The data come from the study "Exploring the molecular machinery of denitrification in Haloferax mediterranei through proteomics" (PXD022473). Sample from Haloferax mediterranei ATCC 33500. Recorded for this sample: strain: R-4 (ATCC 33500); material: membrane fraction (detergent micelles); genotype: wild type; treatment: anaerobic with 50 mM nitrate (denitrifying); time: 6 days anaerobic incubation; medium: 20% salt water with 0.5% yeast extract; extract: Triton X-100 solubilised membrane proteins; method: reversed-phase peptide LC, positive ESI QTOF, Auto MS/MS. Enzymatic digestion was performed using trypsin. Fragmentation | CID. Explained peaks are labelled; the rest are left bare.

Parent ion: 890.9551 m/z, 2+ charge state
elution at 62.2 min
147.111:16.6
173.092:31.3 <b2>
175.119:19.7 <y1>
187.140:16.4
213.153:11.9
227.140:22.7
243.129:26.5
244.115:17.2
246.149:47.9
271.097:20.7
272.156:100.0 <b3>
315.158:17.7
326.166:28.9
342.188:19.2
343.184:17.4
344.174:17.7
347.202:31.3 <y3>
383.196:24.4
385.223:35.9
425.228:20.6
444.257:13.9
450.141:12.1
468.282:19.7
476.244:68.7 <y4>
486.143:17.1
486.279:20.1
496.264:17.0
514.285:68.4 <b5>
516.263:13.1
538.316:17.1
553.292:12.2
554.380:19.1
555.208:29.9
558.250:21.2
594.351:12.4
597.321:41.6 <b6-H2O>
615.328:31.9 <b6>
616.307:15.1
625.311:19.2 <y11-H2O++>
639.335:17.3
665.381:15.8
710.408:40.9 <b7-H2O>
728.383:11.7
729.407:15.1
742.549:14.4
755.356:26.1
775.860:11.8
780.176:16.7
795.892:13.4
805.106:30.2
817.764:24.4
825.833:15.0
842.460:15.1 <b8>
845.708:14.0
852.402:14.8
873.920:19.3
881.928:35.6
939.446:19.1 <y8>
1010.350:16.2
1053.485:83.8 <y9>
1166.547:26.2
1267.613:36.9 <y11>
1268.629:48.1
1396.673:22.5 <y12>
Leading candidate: TAVLETINSNYVETAR - secure, 99%
Modifications: none; Chemical formula: C76H125N21O28; Theoretical neutral mass: 1779.9003 Da; Precursor error: -2.6 ppm; Matched intensity: 39%; Bond coverage: 10 of 15; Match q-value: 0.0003